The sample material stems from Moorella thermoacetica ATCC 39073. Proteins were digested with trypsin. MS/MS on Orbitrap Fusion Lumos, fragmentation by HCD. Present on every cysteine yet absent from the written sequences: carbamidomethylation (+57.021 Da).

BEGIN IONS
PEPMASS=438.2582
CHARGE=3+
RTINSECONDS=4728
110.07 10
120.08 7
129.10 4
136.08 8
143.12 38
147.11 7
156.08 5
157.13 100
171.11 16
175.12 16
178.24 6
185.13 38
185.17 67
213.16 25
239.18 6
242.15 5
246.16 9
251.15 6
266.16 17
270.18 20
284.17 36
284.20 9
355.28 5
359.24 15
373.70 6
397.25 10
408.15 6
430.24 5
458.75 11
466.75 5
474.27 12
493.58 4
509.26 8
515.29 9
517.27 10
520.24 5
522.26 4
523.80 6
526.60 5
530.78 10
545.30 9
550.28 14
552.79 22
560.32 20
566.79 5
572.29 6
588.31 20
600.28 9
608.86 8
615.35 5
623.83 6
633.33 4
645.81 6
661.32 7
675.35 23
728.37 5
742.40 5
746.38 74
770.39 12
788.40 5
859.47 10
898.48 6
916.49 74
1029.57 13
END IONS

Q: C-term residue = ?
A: It is lysine (K).

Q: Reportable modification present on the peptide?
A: No modification to report.

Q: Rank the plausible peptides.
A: ALVLGIADYLHK
ID confidence: 99%

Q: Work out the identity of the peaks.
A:
  157.13 a2
  746.38 y6
  916.49 y8
  185.17 int(LV-28)
  143.12 int(LG-28)
  185.13 b2
  284.17 y2
  213.16 int(LV)
  675.35 y5
  270.18 int(VLG)
  560.32 y4
  266.16 y2-18
  171.11 int(LG)
  1029.57 y9
  458.75 y8^2
  397.25 y3
  859.47 y7
  110.07 immonium H
  284.20 b3
  515.29 y9^2
  136.08 immonium Y
  147.11 y1
  898.48 y8-18
  251.15 int(LH)
  373.70 y6^2
  430.24 y7^2
  728.37 y6-18
  242.15 int(GIA)
  129.10 y1-18

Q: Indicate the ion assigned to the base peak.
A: The identity of the m/z 157.13 peak is a2: the first 2 residues (AL), charge 1+, minus CO.

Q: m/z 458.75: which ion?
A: m/z: 458.75 | Ion: y8^2 | Description: the last 8 residues (GIADYLHK), charge 2+

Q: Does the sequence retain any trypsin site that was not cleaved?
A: No missed sites.